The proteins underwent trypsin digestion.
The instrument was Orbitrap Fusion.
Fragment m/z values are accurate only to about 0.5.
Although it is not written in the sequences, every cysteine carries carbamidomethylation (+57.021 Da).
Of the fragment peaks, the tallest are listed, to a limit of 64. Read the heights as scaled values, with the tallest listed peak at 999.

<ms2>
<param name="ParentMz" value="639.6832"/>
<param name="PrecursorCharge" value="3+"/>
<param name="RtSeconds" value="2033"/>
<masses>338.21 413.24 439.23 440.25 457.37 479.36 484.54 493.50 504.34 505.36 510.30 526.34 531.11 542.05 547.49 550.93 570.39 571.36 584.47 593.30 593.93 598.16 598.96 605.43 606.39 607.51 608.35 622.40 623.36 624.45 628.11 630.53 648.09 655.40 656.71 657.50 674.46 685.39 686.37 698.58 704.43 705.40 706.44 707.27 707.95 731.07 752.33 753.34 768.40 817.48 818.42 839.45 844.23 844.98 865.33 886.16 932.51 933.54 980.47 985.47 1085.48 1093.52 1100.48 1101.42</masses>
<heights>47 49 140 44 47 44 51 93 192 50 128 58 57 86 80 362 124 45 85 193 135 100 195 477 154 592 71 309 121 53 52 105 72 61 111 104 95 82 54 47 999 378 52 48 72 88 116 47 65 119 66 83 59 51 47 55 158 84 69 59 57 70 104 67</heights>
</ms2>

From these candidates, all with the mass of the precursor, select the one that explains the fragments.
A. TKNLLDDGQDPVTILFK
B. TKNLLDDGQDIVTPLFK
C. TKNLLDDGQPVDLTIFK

Chosen: B (TKNLLDDGQDIVTPLFK).

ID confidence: 0.99
Fragment assignments:
ion	m/z
y4	504.34
y5 +T	605.43
y6 +V	704.43
y7 +I	817.48
y8 +D	932.51
y12(2+)	674.46
y13(2+) +L	731.07
b4	457.37
b5 +L	570.39
b6 +D	685.39
b9 +DGQ	985.47
b9(2+)	493.50
b10 +D	1100.48
b10(2+)	550.93
b11(2+) +I	607.51
b12(2+) +V	656.71
b16(2+)	886.16
b4-H2O	439.23
b8-H2O	839.45
y4 isotope	505.36
b5 isotope	571.36
y5 isotope	606.39
y6 isotope	705.40
y7 isotope	818.42
y8 isotope	933.54
b10 isotope	1101.42